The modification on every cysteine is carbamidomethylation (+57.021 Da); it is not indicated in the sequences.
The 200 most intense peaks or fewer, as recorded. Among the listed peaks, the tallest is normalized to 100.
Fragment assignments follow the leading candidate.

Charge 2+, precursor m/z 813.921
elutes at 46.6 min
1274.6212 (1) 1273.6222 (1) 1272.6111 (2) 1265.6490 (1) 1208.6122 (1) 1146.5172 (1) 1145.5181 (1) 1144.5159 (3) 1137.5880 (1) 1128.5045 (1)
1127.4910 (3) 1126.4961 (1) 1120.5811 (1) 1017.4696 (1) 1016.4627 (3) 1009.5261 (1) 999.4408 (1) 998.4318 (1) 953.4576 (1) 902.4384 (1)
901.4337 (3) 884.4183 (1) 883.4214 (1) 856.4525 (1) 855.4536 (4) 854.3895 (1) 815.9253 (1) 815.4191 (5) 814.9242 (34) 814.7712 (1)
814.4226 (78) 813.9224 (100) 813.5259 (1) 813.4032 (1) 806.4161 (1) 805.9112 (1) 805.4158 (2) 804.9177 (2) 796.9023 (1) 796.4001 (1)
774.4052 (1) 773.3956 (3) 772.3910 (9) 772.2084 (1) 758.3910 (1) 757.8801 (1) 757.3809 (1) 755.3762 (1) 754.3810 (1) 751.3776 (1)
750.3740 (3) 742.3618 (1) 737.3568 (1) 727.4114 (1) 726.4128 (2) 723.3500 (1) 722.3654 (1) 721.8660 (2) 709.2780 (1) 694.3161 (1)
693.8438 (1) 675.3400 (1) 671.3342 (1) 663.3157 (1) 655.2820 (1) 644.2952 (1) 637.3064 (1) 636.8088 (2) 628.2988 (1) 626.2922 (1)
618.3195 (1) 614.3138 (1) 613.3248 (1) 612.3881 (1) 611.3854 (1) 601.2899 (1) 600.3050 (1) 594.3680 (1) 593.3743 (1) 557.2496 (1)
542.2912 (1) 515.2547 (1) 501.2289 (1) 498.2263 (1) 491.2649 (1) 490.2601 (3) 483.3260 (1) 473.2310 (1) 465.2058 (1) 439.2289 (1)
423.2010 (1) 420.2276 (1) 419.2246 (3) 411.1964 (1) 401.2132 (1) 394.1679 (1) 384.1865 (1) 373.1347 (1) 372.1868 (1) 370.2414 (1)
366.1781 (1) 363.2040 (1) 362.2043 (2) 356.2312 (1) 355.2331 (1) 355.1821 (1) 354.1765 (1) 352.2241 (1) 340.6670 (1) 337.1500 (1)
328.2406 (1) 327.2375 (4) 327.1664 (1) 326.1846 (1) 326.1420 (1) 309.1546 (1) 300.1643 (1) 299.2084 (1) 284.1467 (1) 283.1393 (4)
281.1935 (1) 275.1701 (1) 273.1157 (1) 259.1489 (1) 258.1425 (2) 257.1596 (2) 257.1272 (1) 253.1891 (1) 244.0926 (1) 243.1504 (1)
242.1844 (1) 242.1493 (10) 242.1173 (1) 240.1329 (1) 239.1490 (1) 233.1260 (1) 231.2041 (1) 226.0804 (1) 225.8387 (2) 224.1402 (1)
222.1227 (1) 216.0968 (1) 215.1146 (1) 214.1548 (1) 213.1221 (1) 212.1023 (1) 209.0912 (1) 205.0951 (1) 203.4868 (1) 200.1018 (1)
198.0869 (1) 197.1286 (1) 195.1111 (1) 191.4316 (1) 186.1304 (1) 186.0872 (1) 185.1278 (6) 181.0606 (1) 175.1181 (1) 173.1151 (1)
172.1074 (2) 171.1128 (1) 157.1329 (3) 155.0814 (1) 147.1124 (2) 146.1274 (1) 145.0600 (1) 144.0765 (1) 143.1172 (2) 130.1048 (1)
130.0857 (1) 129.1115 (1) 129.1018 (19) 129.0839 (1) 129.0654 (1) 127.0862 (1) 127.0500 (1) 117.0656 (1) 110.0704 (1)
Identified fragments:
147.1124: y1 +K
275.1701: y2 +Q
362.2043: y3 +S
419.2246: y4 +G
490.2601: y5 +A
618.3195: y6 +Q
675.3400: y7 +G
772.3910: y8 +P
901.4337: y9 +E
1016.4627: y10 +D
1144.5159: y11 +Q
1272.6111: y12 +K
636.8088: y12++
721.8660: y14++ +GL
757.3809: y15++ +A
185.1278: b2 +LA
242.1493: b3 +G
355.2331: b4 +L
483.3260: b5 +K
611.3854: b6 +Q
726.4128: b7 +D
855.4536: b8 +E
1009.5261: b10 +PG
1137.5880: b11 +Q
1208.6122: b12 +A
1265.6490: b13 +G
129.1018: y1-H2O
130.0857: y1-NH3
257.1596: y2-H2O
258.1425: y2-NH3
401.2132: y4-H2O
473.2310: y5-NH3
600.3050: y6-H2O
601.2899: y6-NH3
754.3810: y8-H2O
883.4214: y9-H2O
1127.4910: y11-NH3
628.2988: y12-NH3++
224.1402: b3-H2O
593.3743: b6-H2O
157.1329: a2
214.1548: a3
327.2375: a4
804.9177: p-H2O++
813.9224: p++
117.0656: internal-GS-CO
127.0500: internal-GS-H2O
127.0862: internal-PG-CO
129.0654: internal-AG
143.1172: internal-GL-CO
145.0600: internal-GS
155.0814: internal-PG
171.1128: internal-GL
172.1074: internal-QA-CO
186.0872: internal-GQ
198.0869: internal-SQ-H2O
200.1018: internal-QA
216.0968: internal-SQ
242.1844: internal-LK
244.0926: internal-QD
283.1393: internal-PGQ
299.2084: internal-GLK
354.1765: internal-PGQA
370.2414: internal-LKQ
372.1868: internal-KQD
373.1347: internal-QDE
411.1964: internal-PGQAG
498.2263: internal-PGQAGS
501.2289: internal-KQDE
130.1048: y1-H2O iso1
186.1304: b2 iso1
243.1504: b3 iso1
259.1489: y2-NH3 iso1
328.2406: a4 iso1
355.1821: internal-PGQA iso1
363.2040: y3 iso1
420.2276: y4 iso1
491.2649: y5 iso1
612.3881: b6 iso1
637.3064: y12++ iso1
722.3654: y14++ iso1
727.4114: b7 iso1
757.8801: y15++ iso1
773.3956: y8 iso1
774.4052: y8 iso2
805.4158: p-H2O++ iso1
805.9112: p-H2O++ iso2
806.4161: p-H2O++ iso3
814.4226: p++ iso1
814.9242: p++ iso2
815.4191: p++ iso3
856.4525: b8 iso1
884.4183: y9-H2O iso1
902.4384: y9 iso1
1017.4696: y10 iso1
1145.5181: y11 iso1
1146.5172: y11 iso2
1273.6222: y12 iso1
1274.6212: y12 iso2
Best candidate: LAGLKQDEPGQAGSQK
Probability correct: 0.99
Competing matches: -
Mods: none | Theoretical neutral mass: 1625.8373 Da | Bond coverage: 15 of 15 | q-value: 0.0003 | Source protein: AT-rich interactive domain-containing protein 2 (ARID2, Q68CP9) | Taxon: Homo sapiens | Specificity: one end was not made by the enzyme | Residues the ladder does not order: none

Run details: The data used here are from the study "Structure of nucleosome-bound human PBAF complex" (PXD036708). The sample was prepared from Homo sapiens. The sample: strain: Expi293F; material: purified recombinant PBAF complex bound to acetylated nucleosome; treatment: DSS cross-linking with ADP-BeF3. The digestion used trypsin. MS/MS on Q Exactive, fragmentation by HCD.